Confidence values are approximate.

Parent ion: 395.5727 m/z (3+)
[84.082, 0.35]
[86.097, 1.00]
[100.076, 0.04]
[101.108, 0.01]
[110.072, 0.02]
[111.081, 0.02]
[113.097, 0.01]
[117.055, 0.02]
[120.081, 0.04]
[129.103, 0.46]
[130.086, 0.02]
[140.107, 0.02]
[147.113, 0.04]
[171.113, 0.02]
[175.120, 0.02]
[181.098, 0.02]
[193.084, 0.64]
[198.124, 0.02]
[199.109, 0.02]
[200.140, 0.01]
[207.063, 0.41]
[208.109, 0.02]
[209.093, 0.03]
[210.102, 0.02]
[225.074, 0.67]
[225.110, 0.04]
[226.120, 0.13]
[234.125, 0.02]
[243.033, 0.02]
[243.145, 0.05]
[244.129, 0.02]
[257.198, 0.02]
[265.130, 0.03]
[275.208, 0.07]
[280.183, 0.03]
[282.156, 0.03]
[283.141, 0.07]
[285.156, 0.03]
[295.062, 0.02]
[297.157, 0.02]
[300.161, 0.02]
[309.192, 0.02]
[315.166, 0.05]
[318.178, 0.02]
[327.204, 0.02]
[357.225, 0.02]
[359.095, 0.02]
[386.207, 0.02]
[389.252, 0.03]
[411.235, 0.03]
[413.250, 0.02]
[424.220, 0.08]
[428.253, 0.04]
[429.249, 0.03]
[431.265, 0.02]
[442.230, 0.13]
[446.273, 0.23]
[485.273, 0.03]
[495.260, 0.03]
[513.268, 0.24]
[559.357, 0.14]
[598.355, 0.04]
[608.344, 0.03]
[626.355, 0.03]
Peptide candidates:
* (+27.99)-VAKDAILGNKK (fairly high)
PTMs: formylation on the N-terminus
Elemental formula: C52H93N15O16
Error: +3.2 ppm
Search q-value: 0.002
Source protein: Viral histone-like protein (hupB, A0A0K2GIF8)
Protein positions: 86-96
Precursor neutral mass: 1183.696 Da
Order not fixed by the main ion series: V1-A2
What each peak is:
  84.082 imm(K-NH3)
  86.097 imm(L/I)
  100.076 a1
  101.108 imm(K)
  129.103 y1-H2O
  130.086 y1-NH3
  147.113 y1
  171.113 a2
  181.098 b2-H2O
  199.109 b2
  257.198 y2-H2O
  275.208 y2
  280.183 y5²⁺
  285.156 LGN internal
  309.192 b3-H2O
  315.166 AKD internal
  327.204 b3
  386.207 AKDA internal
  389.252 y3
  413.250 LGNK internal
  424.220 b4-H2O
  428.253 KDAI internal
  429.249 y4-NH3
  442.230 b4
  446.273 y4
  485.273 a5
  495.260 b5-H2O
  513.268 b5
  559.357 y5
  598.355 a6
  608.344 b6-H2O
  626.355 b6

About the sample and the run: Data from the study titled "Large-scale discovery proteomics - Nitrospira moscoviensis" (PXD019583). The sample was obtained from Nitrospira moscoviensis. Sample details: strain: M-1; genome: NZ_CP011801.1; material: cells; medium: NOB mineral salts medium with nitrite; setting: membrane bioreactor, steady state; extract: membrane protein fraction (DDM solubilised). The digestion used trypsin. Spectra from Q Exactive.